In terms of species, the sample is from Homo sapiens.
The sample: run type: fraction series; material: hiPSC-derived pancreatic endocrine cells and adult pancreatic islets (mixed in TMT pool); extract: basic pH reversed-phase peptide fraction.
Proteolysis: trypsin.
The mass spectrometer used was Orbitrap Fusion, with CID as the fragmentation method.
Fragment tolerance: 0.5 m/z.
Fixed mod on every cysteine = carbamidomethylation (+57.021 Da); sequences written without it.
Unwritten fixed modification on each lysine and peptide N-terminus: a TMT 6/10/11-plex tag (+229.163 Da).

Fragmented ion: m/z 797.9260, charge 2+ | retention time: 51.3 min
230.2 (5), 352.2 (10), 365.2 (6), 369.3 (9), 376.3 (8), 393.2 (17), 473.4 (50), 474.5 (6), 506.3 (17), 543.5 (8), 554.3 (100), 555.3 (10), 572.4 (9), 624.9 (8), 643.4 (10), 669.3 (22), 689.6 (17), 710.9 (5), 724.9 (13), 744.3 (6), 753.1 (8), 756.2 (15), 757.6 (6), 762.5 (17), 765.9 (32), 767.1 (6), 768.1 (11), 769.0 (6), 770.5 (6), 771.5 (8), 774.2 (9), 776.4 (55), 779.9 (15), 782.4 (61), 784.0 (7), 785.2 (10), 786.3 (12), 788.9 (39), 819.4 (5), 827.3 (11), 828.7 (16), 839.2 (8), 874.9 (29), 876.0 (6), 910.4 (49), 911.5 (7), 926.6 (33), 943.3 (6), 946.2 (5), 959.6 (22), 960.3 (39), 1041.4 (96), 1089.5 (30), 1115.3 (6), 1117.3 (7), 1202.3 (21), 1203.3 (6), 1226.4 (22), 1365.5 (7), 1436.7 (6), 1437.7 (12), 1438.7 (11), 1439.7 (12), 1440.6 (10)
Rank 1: YLYSAVDGQPPR (confidence 0.99)
PTMs: only the fixed ones; Elemental formula: C70[13C]4H112N17[15N]O21; Monoisotopic mass: 1593.8354 Da; Mass error: +1.3 ppm; Intensity explained: 40%; Cleavages seen: 6 of 11; Precursor neutral mass: 1593.837 Da
Interpreted peaks:
230.2 5 unknown
352.2 10 y3-NH3
365.2 6 a1
369.3 9 y3
376.3 8 unknown
393.2 17 b1
473.4 50 unknown
474.5 6 unknown
506.3 17 b2
543.5 8 unknown
554.3 100 y5
555.3 10 y5+i
572.4 9 unknown
624.9 8 unknown
643.4 10 unknown
669.3 22 y6 or b3
689.6 17 unknown
710.9 5 unknown
724.9 13 unknown
744.3 6 unknown
753.1 8 unknown
756.2 15 b4
757.6 6 unknown
762.5 17 unknown
765.9 32 unknown
767.1 6 unknown
768.1 11 y7
769.0 6 y7+i
770.5 6 unknown
771.5 8 unknown
774.2 9 unknown
776.4 55 unknown
779.9 15 unknown
782.4 61 unknown
784.0 7 unknown
785.2 10 unknown
786.3 12 unknown
788.9 39 precursor-H2O^2
819.4 5 unknown
827.3 11 b5
828.7 16 unknown
839.2 8 y8
874.9 29 unknown
876.0 6 unknown
910.4 49 unknown
911.5 7 unknown
926.6 33 y9 or b6
943.3 6 unknown
946.2 5 unknown
959.6 22 unknown
960.3 39 unknown
1041.4 96 b7
1089.5 30 y10
1115.3 6 unknown
1117.3 7 unknown
1202.3 21 unknown
1203.3 6 unknown
1226.4 22 b9
1365.5 7 unknown
1436.7 6 unknown
1437.7 12 unknown
1438.7 11 unknown
1439.7 12 unknown
1440.6 10 unknown